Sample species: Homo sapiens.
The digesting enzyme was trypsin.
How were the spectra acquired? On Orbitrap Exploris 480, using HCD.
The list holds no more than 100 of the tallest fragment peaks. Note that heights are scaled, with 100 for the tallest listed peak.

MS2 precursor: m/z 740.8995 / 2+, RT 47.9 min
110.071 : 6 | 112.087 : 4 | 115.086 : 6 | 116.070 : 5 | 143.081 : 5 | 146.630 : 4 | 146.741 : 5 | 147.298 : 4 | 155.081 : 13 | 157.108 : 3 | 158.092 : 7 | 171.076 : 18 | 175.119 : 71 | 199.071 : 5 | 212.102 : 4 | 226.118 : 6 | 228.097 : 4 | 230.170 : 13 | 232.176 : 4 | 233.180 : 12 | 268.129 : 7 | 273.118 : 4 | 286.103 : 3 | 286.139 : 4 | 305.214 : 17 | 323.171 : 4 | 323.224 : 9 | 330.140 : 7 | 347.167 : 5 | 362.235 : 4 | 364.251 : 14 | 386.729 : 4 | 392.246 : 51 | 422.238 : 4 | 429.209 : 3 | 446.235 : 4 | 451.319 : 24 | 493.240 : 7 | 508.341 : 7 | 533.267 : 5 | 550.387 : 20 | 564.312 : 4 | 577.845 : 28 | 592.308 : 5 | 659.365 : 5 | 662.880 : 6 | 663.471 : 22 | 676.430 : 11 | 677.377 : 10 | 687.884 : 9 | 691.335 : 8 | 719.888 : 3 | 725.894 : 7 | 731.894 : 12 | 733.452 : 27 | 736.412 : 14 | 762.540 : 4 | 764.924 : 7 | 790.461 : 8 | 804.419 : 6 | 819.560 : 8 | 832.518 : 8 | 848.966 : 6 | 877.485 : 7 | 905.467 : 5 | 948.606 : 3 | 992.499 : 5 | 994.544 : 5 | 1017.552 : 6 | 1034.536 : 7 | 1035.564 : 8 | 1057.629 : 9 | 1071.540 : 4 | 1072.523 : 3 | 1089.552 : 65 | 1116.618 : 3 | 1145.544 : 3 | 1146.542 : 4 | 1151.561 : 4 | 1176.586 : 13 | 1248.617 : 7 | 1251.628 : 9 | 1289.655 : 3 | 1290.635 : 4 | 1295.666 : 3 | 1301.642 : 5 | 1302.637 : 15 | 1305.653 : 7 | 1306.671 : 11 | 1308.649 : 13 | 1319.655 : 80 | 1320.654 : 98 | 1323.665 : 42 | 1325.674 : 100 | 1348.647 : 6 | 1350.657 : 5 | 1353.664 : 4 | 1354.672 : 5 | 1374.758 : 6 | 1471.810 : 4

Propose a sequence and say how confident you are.
#1 [+304.2071]-SPSTLSASVGDR: almost certain, 99%

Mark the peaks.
[(175.119, "y1+"), (347.167, "y3+"), (446.235, "y4+"), (533.267, "y5+"), (691.335, "y7+"), (804.419, "y8+"), (905.467, "y9+"), (992.499, "y10+"), (1089.552, "y11+"), (392.246, "b1+"), (677.377, "b4+"), (790.461, "b5+"), (877.485, "b6+"), (1035.564, "b8+"), (1306.671, "b11+"), (157.108, "y1-H2O+"), (158.092, "y1-NH3+"), (273.118, "y2-NH3+"), (330.140, "y3-NH3+"), (429.209, "y4-NH3+"), (1071.540, "y11-H2O+"), (1072.523, "y11-NH3+"), (659.365, "b4-H2O+"), (1017.552, "b8-H2O+"), (1116.618, "b9-H2O+"), (364.251, "a1+"), (731.894, "precursor-H2O++"), (268.129, "internal PST-H2O"), (286.139, "internal PST"), (112.087, "imm R-NH3"), (305.214, "whole tag")]